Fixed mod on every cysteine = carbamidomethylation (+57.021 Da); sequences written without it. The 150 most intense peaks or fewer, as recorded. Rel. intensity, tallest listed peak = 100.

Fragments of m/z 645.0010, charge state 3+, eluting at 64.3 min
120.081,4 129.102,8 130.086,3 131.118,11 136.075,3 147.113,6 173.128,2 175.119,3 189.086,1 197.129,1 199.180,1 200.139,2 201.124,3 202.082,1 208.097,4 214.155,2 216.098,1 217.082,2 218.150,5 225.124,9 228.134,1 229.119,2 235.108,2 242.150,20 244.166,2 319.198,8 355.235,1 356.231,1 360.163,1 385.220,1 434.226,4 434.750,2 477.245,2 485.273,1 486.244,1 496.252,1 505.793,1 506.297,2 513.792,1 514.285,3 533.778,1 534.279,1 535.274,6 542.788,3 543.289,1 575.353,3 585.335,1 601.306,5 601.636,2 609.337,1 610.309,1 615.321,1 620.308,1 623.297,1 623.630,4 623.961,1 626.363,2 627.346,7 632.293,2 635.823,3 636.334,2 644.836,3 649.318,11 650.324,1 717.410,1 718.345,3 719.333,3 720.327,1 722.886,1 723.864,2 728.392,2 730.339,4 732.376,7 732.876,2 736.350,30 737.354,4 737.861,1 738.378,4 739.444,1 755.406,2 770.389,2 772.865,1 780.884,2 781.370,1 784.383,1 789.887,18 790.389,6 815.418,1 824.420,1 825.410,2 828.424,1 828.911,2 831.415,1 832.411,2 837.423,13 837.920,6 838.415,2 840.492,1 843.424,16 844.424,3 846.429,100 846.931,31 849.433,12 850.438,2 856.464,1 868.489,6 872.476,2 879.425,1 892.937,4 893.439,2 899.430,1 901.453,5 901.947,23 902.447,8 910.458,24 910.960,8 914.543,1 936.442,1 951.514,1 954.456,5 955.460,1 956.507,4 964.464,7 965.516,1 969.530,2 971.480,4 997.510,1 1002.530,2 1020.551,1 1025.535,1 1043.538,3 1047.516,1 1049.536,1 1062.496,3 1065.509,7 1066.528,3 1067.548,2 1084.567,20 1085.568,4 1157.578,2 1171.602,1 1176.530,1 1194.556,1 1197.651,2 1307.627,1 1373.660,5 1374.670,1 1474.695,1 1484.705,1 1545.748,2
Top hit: LQIDRLETDLSNTDTAK
Conf.: secure
Modified residues: none
Elemental formula: C80H137N23O32
Monoisotopic mass: 1931.9800 Da
Matched intensity: 71%
Bond coverage: 16 of 16
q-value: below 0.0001
Source protein: MAR-binding filament-like protein 1-1 (KIW84_074473, A0A9D4ZZZ5)
Position in protein: 330-346
Organism: Pisum sativum
Neutral mass: 1931.981 Da
Assignments: 846.43 y15^2+ | 846.93 y15^2+ 13C | 736.35 y7 | 910.46 y16^2+ | 901.95 y16-NH3^2+ | 242.15 b2 | 1084.57 b9 | 789.89 y14^2+ | 837.42 y15-H2O^2+ | 849.43 y8 | 649.32 y6 | 225.12 b2-NH3 | 319.20 y3 | 910.96 y16^2+ 13C | 902.45 y16-NH3^2+ 13C | 129.10 y1-H2O | 964.46 y9 | 1065.51 y10 | 732.38 y13^2+ | 147.11 y1 | 837.92 y15-H2O^2+ 13C | 790.39 y14^2+ 13C | 868.49 b7 | 535.27 y5 | 218.15 y2 | 901.45 y16-H2O^2+ | 737.35 y7 13C | 1085.57 b9 13C | 434.23 y4 | 130.09 y1-NH3 | 201.12 y2-NH3 | 542.79 b9^2+ | 718.35 y7-H2O | 780.88 y14-H2O^2+ | 732.88 y13^2+ 13C | 217.08 internal TD | 832.41 y8-NH3 | 1067.55 b9-NH3 | 632.29 y6-NH3 | 1197.65 b10 | 850.44 y8 13C | 626.36 b5 | 723.86 y13-NH3^2+ | 229.12 internal ID | 214.16 a2 | 838.42 y15-H2O^2+ 13C2 | 200.14 y2-H2O | 434.75 b7^2+ | 385.22 internal IDR | 543.29 b9^2+ 13C | 216.10 internal NT | 650.32 y6 13C | 1194.56 y11 | 781.37 y14-NH3^2+ | 202.08 internal SN | 609.34 b5-NH3 | 1307.63 y12 | 485.27 b8^2+ | 189.09 internal TD-CO | 360.16 y7-NH3^2+ | 533.78 b9-H2O^2+ | 840.49 a7 | 534.28 b9-H2O^2+ 13C | 739.44 b6 | 355.24 b3

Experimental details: The sample was taken from Lathyrus oleraceus. Proteins were cut into peptides with trypsin. Mass spectrometer used: Orbitrap Eclipse.